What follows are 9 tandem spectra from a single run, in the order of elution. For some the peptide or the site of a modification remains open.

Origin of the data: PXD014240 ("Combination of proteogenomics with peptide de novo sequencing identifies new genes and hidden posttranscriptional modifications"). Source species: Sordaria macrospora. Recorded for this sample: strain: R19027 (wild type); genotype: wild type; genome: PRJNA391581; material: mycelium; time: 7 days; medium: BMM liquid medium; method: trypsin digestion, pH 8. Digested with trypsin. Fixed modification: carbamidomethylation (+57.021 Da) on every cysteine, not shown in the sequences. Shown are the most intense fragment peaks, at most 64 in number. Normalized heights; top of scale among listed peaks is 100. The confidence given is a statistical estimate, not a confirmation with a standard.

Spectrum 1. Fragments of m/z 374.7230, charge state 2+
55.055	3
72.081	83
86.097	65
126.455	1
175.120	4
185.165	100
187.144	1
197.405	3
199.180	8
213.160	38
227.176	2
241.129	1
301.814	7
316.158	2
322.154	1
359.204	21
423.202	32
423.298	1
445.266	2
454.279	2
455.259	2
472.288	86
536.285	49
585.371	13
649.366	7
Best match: LVGM[Oxidation]KGK
Conf.: low
Fragment annotation:
55.055	3	unassigned
72.081	83	imm. V
86.097	65	imm. L/I
126.455	1	unassigned
175.120	4	unassigned
185.165	100	a2
187.144	1	unassigned
197.405	3	unassigned
199.180	8	unassigned
213.160	38	b2
227.176	2	unassigned
241.129	1	unassigned
301.814	7	unassigned
316.158	2	unassigned
322.154	1	unassigned
359.204	21	unassigned
423.202	32	unassigned
423.298	1	unassigned
445.266	2	unassigned
454.279	2	unassigned
455.259	2	unassigned
472.288	86	y5-CH4SO
536.285	49	y5
585.371	13	unassigned
649.366	7	unassigned

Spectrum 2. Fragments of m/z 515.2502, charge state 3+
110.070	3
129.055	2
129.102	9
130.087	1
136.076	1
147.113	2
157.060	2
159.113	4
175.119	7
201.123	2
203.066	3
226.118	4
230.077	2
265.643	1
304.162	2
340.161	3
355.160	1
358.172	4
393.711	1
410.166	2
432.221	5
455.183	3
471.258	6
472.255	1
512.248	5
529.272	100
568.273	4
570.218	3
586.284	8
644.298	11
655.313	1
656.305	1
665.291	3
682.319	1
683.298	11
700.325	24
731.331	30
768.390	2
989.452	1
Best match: GGKDLDNISDPQER
Conf.: very high
Modified residues: none
Monoisotopic mass: 1542.7274 Da
Precursor mass error: +0.9 ppm
Cleavages seen: 10 of 13
Fragment annotation:
110.070	3	unassigned
129.055	2	unassigned
129.102	9	unassigned
130.087	1	unassigned
136.076	1	unassigned
147.113	2	unassigned
157.060	2	unassigned
159.113	4	unassigned
175.119	7	y1
201.123	2	internal IS
203.066	3	internal SD
226.118	4	b3-NH3
230.077	2	internal DN
265.643	1	unassigned
304.162	2	y2
340.161	3	b4-H2O
355.160	1	internal PQE
358.172	4	b4
393.711	1	unassigned
410.166	2	unassigned
432.221	5	y3
455.183	3	unassigned
471.258	6	b5
472.255	1	unassigned
512.248	5	y4-NH3
529.272	100	y4
568.273	4	b6-H2O
570.218	3	unassigned
586.284	8	b6
644.298	11	y5
655.313	1	unassigned
656.305	1	unassigned
665.291	3	unassigned
682.319	1	b7-H2O
683.298	11	b7-NH3
700.325	24	b7
731.331	30	y6
768.390	2	unassigned
989.452	1	unassigned

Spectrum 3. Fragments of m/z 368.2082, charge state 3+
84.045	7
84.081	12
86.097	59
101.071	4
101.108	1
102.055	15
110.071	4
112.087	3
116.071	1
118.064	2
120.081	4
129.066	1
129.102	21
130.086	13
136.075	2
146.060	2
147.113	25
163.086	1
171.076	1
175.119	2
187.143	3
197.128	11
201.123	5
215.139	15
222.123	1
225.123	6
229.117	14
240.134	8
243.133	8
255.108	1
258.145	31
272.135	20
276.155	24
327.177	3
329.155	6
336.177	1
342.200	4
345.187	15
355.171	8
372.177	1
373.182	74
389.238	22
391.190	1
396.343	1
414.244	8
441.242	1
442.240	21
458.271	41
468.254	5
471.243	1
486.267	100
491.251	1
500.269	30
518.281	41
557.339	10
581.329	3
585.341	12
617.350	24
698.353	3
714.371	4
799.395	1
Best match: RDTLVEIEK
Conf.: very high
Modified residues: none
Monoisotopic mass: 1101.6030 Da
Precursor mass error: -0.2 ppm
Cleavages seen: 7 of 8
Fragment annotation:
84.045	7	imm. E-H2O
84.081	12	imm. K-NH3
86.097	59	imm. L/I
101.071	4	unassigned
101.108	1	imm. K
102.055	15	imm. E
110.071	4	unassigned
112.087	3	imm. R-NH3
116.071	1	unassigned
118.064	2	unassigned
120.081	4	unassigned
129.066	1	unassigned
129.102	21	y1-H2O
130.086	13	y1-NH3
136.075	2	unassigned
146.060	2	unassigned
147.113	25	y1
163.086	1	unassigned
171.076	1	unassigned
175.119	2	unassigned
187.143	3	internal TL-CO
197.128	11	internal TL-H2O
201.123	5	internal VE-CO
215.139	15	internal TL
222.123	1	unassigned
225.123	6	internal EI-H2O
229.117	14	internal VE
240.134	8	unassigned
243.133	8	internal EI
255.108	1	b2-NH3
258.145	31	y2-H2O
272.135	20	b2
276.155	24	y2
327.177	3	unassigned
329.155	6	unassigned
336.177	1	unassigned
342.200	4	internal LVE
345.187	15	a3
355.171	8	b3-H2O
372.177	1	internal EIE
373.182	74	b3
389.238	22	y3
391.190	1	unassigned
396.343	1	unassigned
414.244	8	unassigned
441.242	1	unassigned
442.240	21	unassigned
458.271	41	a4
468.254	5	b4-H2O
471.243	1	internal VEIE
486.267	100	b4
491.251	1	unassigned
500.269	30	y4-H2O
518.281	41	y4
557.339	10	unassigned
581.329	3	unassigned
585.341	12	unassigned
617.350	24	y5
698.353	3	unassigned
714.371	4	b6
799.395	1	unassigned

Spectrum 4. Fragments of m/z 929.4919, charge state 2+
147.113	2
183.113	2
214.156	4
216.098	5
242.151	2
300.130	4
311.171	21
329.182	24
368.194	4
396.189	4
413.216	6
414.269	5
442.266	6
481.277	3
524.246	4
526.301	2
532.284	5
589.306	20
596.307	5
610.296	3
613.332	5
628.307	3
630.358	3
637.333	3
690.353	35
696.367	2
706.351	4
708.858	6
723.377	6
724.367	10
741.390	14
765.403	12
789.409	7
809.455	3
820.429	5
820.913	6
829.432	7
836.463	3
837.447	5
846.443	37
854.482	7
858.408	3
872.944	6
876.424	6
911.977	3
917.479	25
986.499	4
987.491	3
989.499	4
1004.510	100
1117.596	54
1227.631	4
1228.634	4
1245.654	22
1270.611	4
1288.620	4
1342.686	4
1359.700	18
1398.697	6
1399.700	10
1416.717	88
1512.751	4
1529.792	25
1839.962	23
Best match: LSQIGNQISAGVTGGGRDK
Conf.: very high
Modified residues: none
Monoisotopic mass: 1856.9704 Da
Precursor mass error: -0.6 ppm
Cleavages seen: 14 of 18
Fragment annotation:
147.113	2	y1
183.113	2	b2-H2O
214.156	4	internal QI-CO
216.098	5	internal SQ
242.151	2	internal QI
300.130	4	internal GNQ
311.171	21	b3-H2O
329.182	24	b3
368.194	4	unassigned
396.189	4	unassigned
413.216	6	internal QIGN
414.269	5	a4
442.266	6	b4
481.277	3	b5-H2O
524.246	4	unassigned
526.301	2	unassigned
532.284	5	y5
589.306	20	y6
596.307	5	b6-NH3
610.296	3	unassigned
613.332	5	b6
628.307	3	unassigned
630.358	3	unassigned
637.333	3	unassigned
690.353	35	y7
696.367	2	unassigned
706.351	4	unassigned
708.858	6	y15^2+
723.377	6	b7-H2O
724.367	10	b7-NH3
741.390	14	b7
765.403	12	y16^2+
789.409	7	unassigned
809.455	3	unassigned
820.429	5	y17-H2O^2+
820.913	6	y17-NH3^2+
829.432	7	y17^2+
836.463	3	b8-H2O
837.447	5	b8-NH3
846.443	37	y9
854.482	7	b8
858.408	3	unassigned
872.944	6	y18^2+
876.424	6	unassigned
911.977	3	unassigned
917.479	25	y10
986.499	4	y11-H2O
987.491	3	y11-NH3
989.499	4	unassigned
1004.510	100	y11
1117.596	54	y12
1227.631	4	y13-H2O
1228.634	4	y13-NH3
1245.654	22	y13
1270.611	4	unassigned
1288.620	4	unassigned
1342.686	4	y14-NH3
1359.700	18	y14
1398.697	6	y15-H2O
1399.700	10	y15-NH3
1416.717	88	y15
1512.751	4	unassigned
1529.792	25	y16
1839.962	23	unassigned

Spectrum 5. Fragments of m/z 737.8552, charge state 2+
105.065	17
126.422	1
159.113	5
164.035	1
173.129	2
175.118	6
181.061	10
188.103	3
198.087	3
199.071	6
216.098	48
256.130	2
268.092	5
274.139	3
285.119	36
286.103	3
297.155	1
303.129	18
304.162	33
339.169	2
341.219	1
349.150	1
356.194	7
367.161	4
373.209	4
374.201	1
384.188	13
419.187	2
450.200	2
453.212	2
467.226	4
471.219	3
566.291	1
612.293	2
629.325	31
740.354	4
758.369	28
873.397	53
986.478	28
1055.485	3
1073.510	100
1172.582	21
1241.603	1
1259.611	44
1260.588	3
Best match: SQSVSIDEPLDER
Conf.: very high
Modified residues: none
Monoisotopic mass: 1473.6947 Da
Precursor mass error: +0.8 ppm
Cleavages seen: 10 of 12
Fragment annotation:
105.065	17	unassigned
126.422	1	unassigned
159.113	5	unassigned
164.035	1	unassigned
173.129	2	unassigned
175.118	6	y1
181.061	10	unassigned
188.103	3	a2
198.087	3	b2-H2O
199.071	6	b2-NH3
216.098	48	b2
256.130	2	internal SVS-H2O
268.092	5	unassigned
274.139	3	internal SVS
285.119	36	b3-H2O
286.103	3	b3-NH3
297.155	1	unassigned
303.129	18	b3
304.162	33	y2
339.169	2	unassigned
341.219	1	unassigned
349.150	1	unassigned
356.194	7	unassigned
367.161	4	unassigned
373.209	4	unassigned
374.201	1	unassigned
384.188	13	b4-H2O
419.187	2	y3
450.200	2	unassigned
453.212	2	unassigned
467.226	4	unassigned
471.219	3	b5-H2O
566.291	1	unassigned
612.293	2	y5-NH3
629.325	31	y5
740.354	4	y6-H2O
758.369	28	y6
873.397	53	y7
986.478	28	y8
1055.485	3	unassigned
1073.510	100	y9
1172.582	21	y10
1241.603	1	y11-H2O
1259.611	44	y11
1260.588	3	unassigned

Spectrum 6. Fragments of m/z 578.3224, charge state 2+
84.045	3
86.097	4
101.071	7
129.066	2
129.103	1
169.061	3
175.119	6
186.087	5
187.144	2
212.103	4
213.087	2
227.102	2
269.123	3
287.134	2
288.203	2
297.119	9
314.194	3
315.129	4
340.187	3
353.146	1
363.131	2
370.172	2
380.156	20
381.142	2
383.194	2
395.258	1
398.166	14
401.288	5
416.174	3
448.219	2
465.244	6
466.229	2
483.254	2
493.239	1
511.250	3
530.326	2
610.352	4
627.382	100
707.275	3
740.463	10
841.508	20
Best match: EGQTIPEIIR
Conf.: very high
Modified residues: none
Monoisotopic mass: 1154.6295 Da
Precursor mass error: +0.6 ppm
Cleavages seen: 7 of 9
Fragment annotation:
84.045	3	imm. E-H2O
86.097	4	imm. L/I
101.071	7	imm. Q
129.066	2	unassigned
129.103	1	unassigned
169.061	3	b2-H2O
175.119	6	y1
186.087	5	internal GQ
187.144	2	unassigned
212.103	4	unassigned
213.087	2	unassigned
227.102	2	internal PE
269.123	3	unassigned
287.134	2	a3
288.203	2	y2
297.119	9	b3-H2O
314.194	3	y5^2+
315.129	4	b3
340.187	3	internal IPE
353.146	1	unassigned
363.131	2	unassigned
370.172	2	unassigned
380.156	20	unassigned
381.142	2	unassigned
383.194	2	unassigned
395.258	1	unassigned
398.166	14	b4-H2O
401.288	5	y3
416.174	3	b4
448.219	2	unassigned
465.244	6	unassigned
466.229	2	unassigned
483.254	2	unassigned
493.239	1	unassigned
511.250	3	b5-H2O
530.326	2	y4
610.352	4	y5-NH3
627.382	100	y5
707.275	3	unassigned
740.463	10	y6
841.508	20	y7

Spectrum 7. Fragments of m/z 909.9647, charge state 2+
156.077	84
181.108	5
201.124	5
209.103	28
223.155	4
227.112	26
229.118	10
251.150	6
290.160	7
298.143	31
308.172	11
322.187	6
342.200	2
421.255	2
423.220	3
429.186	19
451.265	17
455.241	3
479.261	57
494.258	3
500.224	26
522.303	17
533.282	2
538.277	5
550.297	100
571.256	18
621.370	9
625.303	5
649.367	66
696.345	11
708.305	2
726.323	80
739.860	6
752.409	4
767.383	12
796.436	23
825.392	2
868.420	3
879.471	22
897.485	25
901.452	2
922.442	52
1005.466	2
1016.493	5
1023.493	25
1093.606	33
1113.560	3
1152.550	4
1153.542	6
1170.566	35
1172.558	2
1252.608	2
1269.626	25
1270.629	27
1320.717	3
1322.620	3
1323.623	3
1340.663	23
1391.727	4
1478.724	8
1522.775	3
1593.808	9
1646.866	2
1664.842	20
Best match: DLLHAVFTPVPEAMAAH
Conf.: very high
Modified residues: none
Monoisotopic mass: 1817.9134 Da
Precursor mass error: +0.8 ppm
Cleavages seen: 13 of 16
Fragment annotation:
156.077	84	y1
181.108	5	unassigned
201.124	5	a2
209.103	28	y2-H2O
223.155	4	internal LH-CO
227.112	26	y2
229.118	10	b2
251.150	6	internal LH
290.160	7	unassigned
298.143	31	unassigned
308.172	11	internal HAV
322.187	6	internal LHA
342.200	2	b3
421.255	2	internal LHAV
423.220	3	internal PVPE
429.186	19	y4
451.265	17	a4
455.241	3	internal HAVF
479.261	57	b4
494.258	3	internal PVPEA
500.224	26	y5
522.303	17	a5
533.282	2	unassigned
538.277	5	unassigned
550.297	100	b5
571.256	18	internal PEAMAA
621.370	9	a6
625.303	5	internal PVPEAM
649.367	66	b6
696.345	11	unassigned
708.305	2	y7-H2O
726.323	80	y7
739.860	6	unassigned
752.409	4	unassigned
767.383	12	unassigned
796.436	23	b7
825.392	2	y8
868.420	3	unassigned
879.471	22	b8-H2O
897.485	25	b8
901.452	2	precursor-NH3^2+
922.442	52	y9
1005.466	2	unassigned
1016.493	5	unassigned
1023.493	25	y10
1093.606	33	b10
1113.560	3	unassigned
1152.550	4	y11-H2O
1153.542	6	unassigned
1170.566	35	y11
1172.558	2	unassigned
1252.608	2	unassigned
1269.626	25	y12
1270.629	27	y12 13C
1320.717	3	unassigned
1322.620	3	unassigned
1323.623	3	unassigned
1340.663	23	y13
1391.727	4	unassigned
1478.724	8	unassigned
1522.775	3	unassigned
1593.808	9	unassigned
1646.866	2	unassigned
1664.842	20	unassigned

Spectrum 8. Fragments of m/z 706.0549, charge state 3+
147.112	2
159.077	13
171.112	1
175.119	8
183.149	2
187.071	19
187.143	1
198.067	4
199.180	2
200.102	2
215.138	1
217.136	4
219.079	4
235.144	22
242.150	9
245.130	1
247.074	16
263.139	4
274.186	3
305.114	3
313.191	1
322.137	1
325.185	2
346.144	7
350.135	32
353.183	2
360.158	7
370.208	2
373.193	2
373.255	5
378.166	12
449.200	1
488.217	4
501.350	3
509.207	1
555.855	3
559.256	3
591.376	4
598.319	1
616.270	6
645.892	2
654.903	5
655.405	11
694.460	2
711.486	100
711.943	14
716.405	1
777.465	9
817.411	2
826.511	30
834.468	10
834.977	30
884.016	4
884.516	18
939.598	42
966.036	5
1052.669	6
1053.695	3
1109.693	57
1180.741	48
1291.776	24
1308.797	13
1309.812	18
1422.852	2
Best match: GEYVDMIQAGILDPLKVVR
Conf.: very high
Modified residues: none
Monoisotopic mass: 2115.1398 Da
Precursor mass error: +1.4 ppm
Cleavages seen: 13 of 18
Fragment annotation:
147.112	2	unassigned
159.077	13	a2
171.112	1	internal GI
175.119	8	y1
183.149	2	unassigned
187.071	19	b2
187.143	1	unassigned
198.067	4	unassigned
199.180	2	unassigned
200.102	2	internal QA
215.138	1	unassigned
217.136	4	internal MI-CO
219.079	4	internal DM-CO
235.144	22	internal YV-CO
242.150	9	internal IQ
245.130	1	internal MI
247.074	16	internal DM
263.139	4	internal YV
274.186	3	y2
305.114	3	unassigned
313.191	1	unassigned
322.137	1	a3
325.185	2	unassigned
346.144	7	internal VDM
350.135	32	b3
353.183	2	unassigned
360.158	7	internal DMI
370.208	2	internal IQAG
373.193	2	internal MIQ
373.255	5	y3
378.166	12	internal YVD
449.200	1	b4
488.217	4	internal DMIQ
501.350	3	y4
509.207	1	internal YVDM
555.855	3	unassigned
559.256	3	unassigned
591.376	4	unassigned
598.319	1	unassigned
616.270	6	unassigned
645.892	2	y12-H2O^2+
654.903	5	y12^2+
655.405	11	unassigned
694.460	2	y6-NH3
711.486	100	y6
711.943	14	unassigned
716.405	1	unassigned
777.465	9	unassigned
817.411	2	unassigned
826.511	30	y7
834.468	10	unassigned
834.977	30	unassigned
884.016	4	y16^2+
884.516	18	unassigned
939.598	42	y8
966.036	5	unassigned
1052.669	6	unassigned
1053.695	3	unassigned
1109.693	57	y10
1180.741	48	y11
1291.776	24	y12-NH3
1308.797	13	y12
1309.812	18	unassigned
1422.852	2	unassigned

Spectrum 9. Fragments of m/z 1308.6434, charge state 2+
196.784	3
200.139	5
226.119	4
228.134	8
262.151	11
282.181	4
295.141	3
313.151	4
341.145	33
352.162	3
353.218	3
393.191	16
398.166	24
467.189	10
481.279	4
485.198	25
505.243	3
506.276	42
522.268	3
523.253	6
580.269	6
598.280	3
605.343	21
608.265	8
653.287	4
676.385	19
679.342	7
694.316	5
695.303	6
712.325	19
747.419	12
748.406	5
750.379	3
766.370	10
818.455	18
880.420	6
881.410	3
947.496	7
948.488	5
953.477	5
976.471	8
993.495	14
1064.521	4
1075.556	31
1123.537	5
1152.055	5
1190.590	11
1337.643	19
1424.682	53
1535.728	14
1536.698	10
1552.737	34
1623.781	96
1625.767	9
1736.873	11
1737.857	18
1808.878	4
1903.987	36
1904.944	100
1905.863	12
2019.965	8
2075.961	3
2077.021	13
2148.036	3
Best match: NLSGPAGDPAIAQSFDQEAAAVLMSR
Conf.: very high
Modified residues: none
Monoisotopic mass: 2615.2650 Da
Precursor mass error: +2.8 ppm
Cleavages seen: 20 of 25
Fragment annotation:
196.784	3	unassigned
200.139	5	a2
226.119	4	internal GPA
228.134	8	b2
262.151	11	y2
282.181	4	internal PAI
295.141	3	unassigned
313.151	4	internal SGPA
341.145	33	internal PAGD
352.162	3	unassigned
353.218	3	internal PAIA
393.191	16	y3
398.166	24	unassigned
467.189	10	unassigned
481.279	4	internal PAIAQ
485.198	25	unassigned
505.243	3	unassigned
506.276	42	y4
522.268	3	b6-H2O
523.253	6	b6-NH3
580.269	6	b7-NH3
598.280	3	unassigned
605.343	21	y5
608.265	8	unassigned
653.287	4	unassigned
676.385	19	y6
679.342	7	unassigned
694.316	5	b8-H2O
695.303	6	b8-NH3
712.325	19	b8
747.419	12	y7
748.406	5	unassigned
750.379	3	unassigned
766.370	10	unassigned
818.455	18	y8
880.420	6	b10
881.410	3	unassigned
947.496	7	y9
948.488	5	unassigned
953.477	5	unassigned
976.471	8	b11-NH3
993.495	14	b11
1064.521	4	b12
1075.556	31	y10
1123.537	5	unassigned
1152.055	5	unassigned
1190.590	11	y11
1337.643	19	y12
1424.682	53	y13
1535.728	14	y14-NH3
1536.698	10	unassigned
1552.737	34	y14
1623.781	96	y15
1625.767	9	unassigned
1736.873	11	y16
1737.857	18	unassigned
1808.878	4	unassigned
1903.987	36	unassigned
1904.944	100	y18
1905.863	12	unassigned
2019.965	8	y19
2075.961	3	unassigned
2077.021	13	y20
2148.036	3	y21